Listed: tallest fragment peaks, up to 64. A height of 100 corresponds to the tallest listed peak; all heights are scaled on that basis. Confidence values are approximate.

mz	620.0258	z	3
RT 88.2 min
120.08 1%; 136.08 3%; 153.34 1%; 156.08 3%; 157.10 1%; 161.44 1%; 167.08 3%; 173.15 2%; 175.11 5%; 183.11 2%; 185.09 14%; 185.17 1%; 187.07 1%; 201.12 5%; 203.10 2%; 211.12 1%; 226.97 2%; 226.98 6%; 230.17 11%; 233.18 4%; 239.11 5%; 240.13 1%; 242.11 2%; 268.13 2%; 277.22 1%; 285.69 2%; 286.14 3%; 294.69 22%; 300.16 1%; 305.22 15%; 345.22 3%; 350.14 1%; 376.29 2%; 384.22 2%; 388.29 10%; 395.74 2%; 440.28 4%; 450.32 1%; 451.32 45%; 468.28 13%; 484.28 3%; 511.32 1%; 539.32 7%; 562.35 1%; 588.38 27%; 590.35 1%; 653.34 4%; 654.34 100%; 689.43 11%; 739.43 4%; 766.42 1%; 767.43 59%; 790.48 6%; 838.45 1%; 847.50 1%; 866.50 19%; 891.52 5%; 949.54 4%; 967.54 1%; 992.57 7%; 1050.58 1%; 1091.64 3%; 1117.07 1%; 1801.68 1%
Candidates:
- [TMTpro]-YADIVTTTTHK[TMTpro] (0.99)
Precursor mass error: +3.4 ppm | Matched intensity: 83% | Bonds covered: 10 of 10 | Source protein: Serine hydroxymethyltransferase (Shmt2, A6HQW0) | Location: 270-280 | Observed mass: 1857.056 Da | Residues the ladder does not order: none
Ion assignments:
136.08	imm. Y
175.11	int TT-CO
183.11	int VT-H2O
185.09	int TT-H2O
187.07	int AD
201.12	int VT
203.10	int TT
211.12	int TH-CO
239.11	int TH
294.69	y2²⁺
300.16	int ADI
305.22	cleaved tag
345.22	y3²⁺
395.74	y4²⁺
440.28	a1
451.32	y1
468.28	b1
511.32	a2
539.32	b2
588.38	y2
654.34	b3
689.43	y3
739.43	a4
767.43	b4
790.48	y4
866.50	b5
891.52	y5
949.54	b6-H2O
967.54	b6
992.57	y6
1050.58	b7-H2O
1091.64	y7

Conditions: Sample species: Rattus norvegicus. The sample: material: whole brain. Protease for the digest: trypsin. Spectra were acquired by HCD fragmentation; the instrument was Orbitrap Fusion.